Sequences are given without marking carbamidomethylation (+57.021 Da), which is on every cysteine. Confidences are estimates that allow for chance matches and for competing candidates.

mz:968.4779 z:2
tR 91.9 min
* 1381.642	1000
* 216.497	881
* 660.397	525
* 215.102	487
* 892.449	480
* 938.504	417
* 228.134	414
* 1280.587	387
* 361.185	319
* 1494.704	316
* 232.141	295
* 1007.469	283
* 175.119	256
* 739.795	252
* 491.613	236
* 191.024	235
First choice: DVVQITCLDGFEVVEGR (very high, 99%)
Mods: only the fixed ones | Theoretical neutral mass: 1934.9408 Da | Precursor mass error: +0.2 ppm | Explained intensity: 62% | Cleavages seen: 9 of 16 | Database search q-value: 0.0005 | Neutral mass: 1934.941 Da
What each peak is: y_12 at 1381.642; b_2 at 215.102; y_8 at 892.449; internal VQ at 228.134; y_11 at 1280.587; y_3 at 361.185; y_13 at 1494.704; y_2 at 232.141; y_9 at 1007.469; y_1 at 175.119

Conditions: This sample is of Homo sapiens origin. Recorded for this sample: material: wound fluid; clinical group: fingertip amputation wound; treatment: silicone finger cap. Peptides were produced with trypsin as the protease. Data were collected on Q Exactive HF.